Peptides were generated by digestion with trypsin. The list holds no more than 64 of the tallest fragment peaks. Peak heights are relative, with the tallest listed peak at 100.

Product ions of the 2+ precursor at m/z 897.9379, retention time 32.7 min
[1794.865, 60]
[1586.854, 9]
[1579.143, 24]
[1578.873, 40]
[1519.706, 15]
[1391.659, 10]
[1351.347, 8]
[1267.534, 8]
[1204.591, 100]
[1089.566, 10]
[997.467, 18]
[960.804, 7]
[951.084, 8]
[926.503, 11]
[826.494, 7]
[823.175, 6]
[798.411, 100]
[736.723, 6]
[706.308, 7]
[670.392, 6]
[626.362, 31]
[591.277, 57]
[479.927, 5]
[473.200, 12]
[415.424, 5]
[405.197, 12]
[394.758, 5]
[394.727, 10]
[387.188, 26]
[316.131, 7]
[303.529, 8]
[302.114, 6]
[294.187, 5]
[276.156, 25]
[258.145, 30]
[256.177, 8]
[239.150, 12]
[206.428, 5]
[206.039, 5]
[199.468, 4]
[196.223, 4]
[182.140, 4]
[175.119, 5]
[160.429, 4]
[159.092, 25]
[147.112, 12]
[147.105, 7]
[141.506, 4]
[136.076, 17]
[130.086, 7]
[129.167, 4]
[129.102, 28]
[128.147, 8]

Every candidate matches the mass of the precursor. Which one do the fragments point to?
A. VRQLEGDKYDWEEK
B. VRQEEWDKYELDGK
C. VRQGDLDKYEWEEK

Pick A, VRQLEGDKYDWEEK. The b and y ions that match come to 13 for A, 3 for B and 8 for C.

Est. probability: 0.99
Annotated peaks: 1204.591 b(10) | 798.411 b(7) | 1794.865 precursor | 591.277 y(4) | 626.362 b(5) | 258.145 y(2)-H2O | 129.102 y(1)-H2O | 387.188 y(3)-H2O | 276.156 y(2) | 159.092 W immonium | 997.467 y(7) | 136.076 Y immonium | 1519.706 b(12) | 147.112 y(1) | 239.150 b(2)-NH3 | 405.197 y(3) | 926.503 b(8) | 1089.566 b(9) | 256.177 b(2) | 316.131 WE internal | 706.308 y(5) | 130.086 y(1)-NH3 | 302.114 DW internal